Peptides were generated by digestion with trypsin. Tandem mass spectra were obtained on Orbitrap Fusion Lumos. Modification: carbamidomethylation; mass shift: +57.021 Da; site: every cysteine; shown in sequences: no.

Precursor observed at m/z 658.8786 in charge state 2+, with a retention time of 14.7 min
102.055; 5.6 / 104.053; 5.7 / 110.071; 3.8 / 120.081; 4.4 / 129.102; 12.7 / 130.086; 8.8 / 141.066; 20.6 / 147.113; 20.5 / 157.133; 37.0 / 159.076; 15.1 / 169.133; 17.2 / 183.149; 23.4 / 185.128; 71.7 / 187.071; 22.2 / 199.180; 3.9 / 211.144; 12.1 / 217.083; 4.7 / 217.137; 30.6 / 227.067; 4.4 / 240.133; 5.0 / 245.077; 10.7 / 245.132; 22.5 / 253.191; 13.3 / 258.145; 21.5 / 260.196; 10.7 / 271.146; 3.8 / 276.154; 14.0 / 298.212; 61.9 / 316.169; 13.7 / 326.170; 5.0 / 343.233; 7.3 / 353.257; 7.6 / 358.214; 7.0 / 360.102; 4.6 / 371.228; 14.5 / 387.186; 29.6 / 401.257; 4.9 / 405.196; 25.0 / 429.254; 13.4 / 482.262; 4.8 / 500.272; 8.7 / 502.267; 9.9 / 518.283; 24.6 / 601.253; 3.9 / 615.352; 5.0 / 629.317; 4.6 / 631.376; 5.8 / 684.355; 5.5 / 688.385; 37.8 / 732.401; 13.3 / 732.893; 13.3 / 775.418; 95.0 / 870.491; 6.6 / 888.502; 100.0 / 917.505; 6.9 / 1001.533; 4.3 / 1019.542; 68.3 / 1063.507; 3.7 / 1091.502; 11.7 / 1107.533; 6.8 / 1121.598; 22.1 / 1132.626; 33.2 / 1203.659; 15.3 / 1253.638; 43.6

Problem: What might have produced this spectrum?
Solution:
  LALMLSGLIEEK, confident, 99%

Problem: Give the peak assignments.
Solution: y1 at 147.113, y2 at 276.154, y3 at 405.196, y4 at 518.283, y6 at 688.385, y7 at 775.418, y8 at 888.502, y9 at 1019.542, y10 at 1132.626, y11 at 1203.659, b2 at 185.128, b3 at 298.212, b4 at 429.254, y1-H2O at 129.102, y1-NH3 at 130.086, y2-H2O at 258.145, y3-H2O at 387.186, y4-H2O at 500.272, y8-H2O at 870.491, y9-H2O at 1001.533, a2 at 157.133, a4 at 401.257, internal LM-CO at 217.137, internal LM at 245.132, internal ALM at 316.169, internal LML at 358.214, internal LSGL at 371.228, imm E at 102.055, imm M at 104.053

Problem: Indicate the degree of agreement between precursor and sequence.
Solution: By calculation the m/z is 658.8783, which means an error of +0.4 ppm.

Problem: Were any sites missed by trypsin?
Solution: It has none.